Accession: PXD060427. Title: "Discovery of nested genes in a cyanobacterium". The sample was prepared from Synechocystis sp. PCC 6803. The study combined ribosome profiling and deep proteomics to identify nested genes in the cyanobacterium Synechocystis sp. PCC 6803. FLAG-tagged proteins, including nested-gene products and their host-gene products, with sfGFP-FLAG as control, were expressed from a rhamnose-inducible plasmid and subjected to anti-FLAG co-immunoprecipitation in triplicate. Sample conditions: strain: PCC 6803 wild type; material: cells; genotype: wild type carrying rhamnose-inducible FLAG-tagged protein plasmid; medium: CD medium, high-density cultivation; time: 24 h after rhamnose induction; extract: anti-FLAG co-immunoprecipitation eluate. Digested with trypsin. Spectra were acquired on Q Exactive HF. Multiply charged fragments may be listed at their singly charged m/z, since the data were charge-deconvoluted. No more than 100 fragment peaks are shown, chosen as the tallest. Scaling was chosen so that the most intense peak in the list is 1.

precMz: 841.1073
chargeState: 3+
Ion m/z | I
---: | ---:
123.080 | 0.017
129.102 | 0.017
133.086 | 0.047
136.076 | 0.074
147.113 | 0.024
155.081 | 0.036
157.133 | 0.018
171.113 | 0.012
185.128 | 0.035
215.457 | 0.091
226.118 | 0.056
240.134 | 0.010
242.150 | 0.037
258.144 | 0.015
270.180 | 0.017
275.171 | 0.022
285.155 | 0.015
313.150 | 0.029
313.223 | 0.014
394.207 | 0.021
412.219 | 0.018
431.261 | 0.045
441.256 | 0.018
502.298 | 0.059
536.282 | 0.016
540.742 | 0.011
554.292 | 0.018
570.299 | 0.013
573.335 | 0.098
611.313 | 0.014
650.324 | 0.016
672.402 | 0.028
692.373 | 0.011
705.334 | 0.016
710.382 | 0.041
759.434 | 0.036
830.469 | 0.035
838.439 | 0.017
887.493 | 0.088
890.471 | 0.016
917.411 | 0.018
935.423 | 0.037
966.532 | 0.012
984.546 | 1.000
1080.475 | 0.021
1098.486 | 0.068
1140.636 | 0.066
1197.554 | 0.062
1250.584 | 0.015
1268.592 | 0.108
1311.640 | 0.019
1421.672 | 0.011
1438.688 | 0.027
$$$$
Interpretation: C[Trioxidation]LNGLRETYVALGVPGASVAAGVQK - 0.80
Assignments:
m/z 984.546: y11
m/z 1268.592: b11
m/z 573.335: y6
m/z 887.493: y10
m/z 136.076: imm Y
m/z 1098.486: b9
m/z 1140.636: y13
m/z 1197.554: b10
m/z 502.298: y5
m/z 226.118: internal PGA
m/z 431.261: y4
m/z 935.423: b8
m/z 242.150: internal ALG
m/z 155.081: internal PG
m/z 759.434: y8
m/z 185.128: internal AL
m/z 830.469: y9
m/z 313.150: internal PGAS
m/z 672.402: y7
m/z 1438.688: b13
m/z 147.113: y1
m/z 275.171: y2
m/z 1080.475: b9-H2O
m/z 917.411: b8-H2O
m/z 441.256: internal NGLR
m/z 157.133: internal AL-CO
m/z 412.219: internal PGASV
m/z 270.180: internal LGV
m/z 129.102: y1-H2O
m/z 705.334: b6
m/z 285.155: internal LNG
m/z 1250.584: b11-H2O
m/z 258.144: y2-NH3
m/z 966.532: y11-H2O
m/z 171.113: internal GL
m/z 540.742: b9-H2O++
m/z 1421.672: b13-NH3